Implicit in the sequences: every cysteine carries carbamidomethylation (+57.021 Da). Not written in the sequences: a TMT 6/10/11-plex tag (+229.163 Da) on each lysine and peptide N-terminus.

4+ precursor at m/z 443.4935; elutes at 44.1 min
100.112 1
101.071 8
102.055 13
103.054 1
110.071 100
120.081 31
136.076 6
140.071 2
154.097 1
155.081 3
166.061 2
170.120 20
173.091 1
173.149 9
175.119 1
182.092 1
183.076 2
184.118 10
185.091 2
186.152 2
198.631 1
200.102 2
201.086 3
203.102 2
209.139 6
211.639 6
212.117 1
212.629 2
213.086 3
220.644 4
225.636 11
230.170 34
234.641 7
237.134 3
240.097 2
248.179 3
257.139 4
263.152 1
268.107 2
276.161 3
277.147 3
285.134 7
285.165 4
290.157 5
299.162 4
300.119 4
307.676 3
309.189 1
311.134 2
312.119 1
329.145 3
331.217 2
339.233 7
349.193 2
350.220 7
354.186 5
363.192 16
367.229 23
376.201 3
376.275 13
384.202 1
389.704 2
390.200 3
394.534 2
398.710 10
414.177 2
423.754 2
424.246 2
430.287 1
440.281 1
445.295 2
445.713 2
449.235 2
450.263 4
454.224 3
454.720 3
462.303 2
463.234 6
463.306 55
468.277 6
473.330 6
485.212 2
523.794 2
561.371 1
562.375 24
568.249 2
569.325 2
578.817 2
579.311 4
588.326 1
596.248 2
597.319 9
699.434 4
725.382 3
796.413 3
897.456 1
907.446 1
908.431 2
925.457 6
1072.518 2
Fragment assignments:
imm(H) 110.071
y2 463.306
whole tag 230.170
imm(F) 120.081
y3 562.375
b1 367.229
b4 2+ 363.192
y1 376.275
imm(E) 102.055
b2-H2O 2+ 225.636
b1 2+ 184.118
b5 2+ 398.710
b3 597.319
imm(Q) 101.071
a1 339.233
internal FH 285.134
y4 2+ 350.220
b2 2+ 234.641
b2 468.277
b6 2+ 463.234
internal HV-CO 209.139
b6 925.457
b4-H2O 2+ 354.186
b3-H2O 2+ 290.157
b3 2+ 299.162
internal FH-CO 257.139
b2-H2O 450.263
y4 699.434
b3-H2O 579.311
internal HV 237.134
b6-H2O 2+ 454.224
b5 796.413
b5-NH3 2+ 390.200
b4 725.382
b6-NH3 2+ 454.720
internal AE 201.086
internal EQA 329.145
internal EFH 414.177
y8-H2O 2+ 578.817
internal AEFH 485.212
b5-H2O 2+ 389.704
b6-NH3 908.431
internal EQA-H2O 311.134
y7 2+ 523.794
internal QA 200.102
y2-H2O 445.295
a3 569.325
b7 1072.518
y5 2+ 423.754
internal AE-H2O 183.076
internal AE-CO 173.091
a6 897.456
b6-H2O 907.446
internal FHV 384.202
a2 440.281
Rank 1: HTEQAEFHVSK
Est. probability: 99%
Chemical formula: C73[13C]8H125N19[15N]2O23
Cleavages seen: 10 of 10
Protein: Serpin A3-5 (SERPINA3-5, A2I7N1)
Location: 219-229

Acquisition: The biological material was derived from Bos taurus. The sample: strain: Holstein; material: blood plasma. Peptides were produced with trypsin as the protease. Data were collected on Q Exactive Plus.